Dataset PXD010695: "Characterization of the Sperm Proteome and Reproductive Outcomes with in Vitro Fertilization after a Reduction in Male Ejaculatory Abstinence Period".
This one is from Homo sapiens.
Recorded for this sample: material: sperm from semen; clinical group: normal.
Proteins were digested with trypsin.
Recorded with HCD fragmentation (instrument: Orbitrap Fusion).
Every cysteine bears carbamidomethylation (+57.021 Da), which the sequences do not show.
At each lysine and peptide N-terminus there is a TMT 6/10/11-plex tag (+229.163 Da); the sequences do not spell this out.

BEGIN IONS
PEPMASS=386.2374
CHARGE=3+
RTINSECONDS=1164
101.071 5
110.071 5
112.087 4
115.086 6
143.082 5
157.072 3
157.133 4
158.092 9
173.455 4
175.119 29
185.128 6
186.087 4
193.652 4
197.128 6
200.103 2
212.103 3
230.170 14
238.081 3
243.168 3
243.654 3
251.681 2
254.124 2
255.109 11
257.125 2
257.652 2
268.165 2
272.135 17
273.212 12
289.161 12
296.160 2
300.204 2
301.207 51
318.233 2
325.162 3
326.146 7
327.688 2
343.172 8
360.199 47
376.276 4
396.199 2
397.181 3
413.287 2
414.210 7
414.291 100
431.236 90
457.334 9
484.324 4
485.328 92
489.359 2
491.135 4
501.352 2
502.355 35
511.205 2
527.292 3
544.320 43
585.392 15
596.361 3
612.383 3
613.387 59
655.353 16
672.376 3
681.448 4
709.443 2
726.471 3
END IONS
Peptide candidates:
1) AIAQLAANR (almost certain)
PTMs: only the fixed ones
Chemical formula: C47[13C]4H90N15[15N]O14
Calculated monoisotopic mass: 1155.6927 Da
Cleavages seen: 8 of 8
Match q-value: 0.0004
Residues the ladder does not order: none
Fragment ions:
mz,ion
101.071,imm. Q
112.087,imm. R-17
115.086,int(AA-28)
143.082,int(AA)
157.133,int(IA-28)
158.092,y1-17
175.119,y1
185.128,int(IA)
186.087,int(AN)
200.103,int(AQ)
230.170,tag ion
257.125,int(AAN)
272.135,y2-17
273.212,a1
289.161,y2
301.207,b1
343.172,y3-17
360.199,y3
414.210,y4-17
414.291,b2
431.236,y4
457.334,a3
485.328,b3
527.292,y5-17
544.320,y5
585.392,a4
596.361,b4-17
613.387,b4
655.353,y6-17
672.376,y6
709.443,b5-17
726.471,b5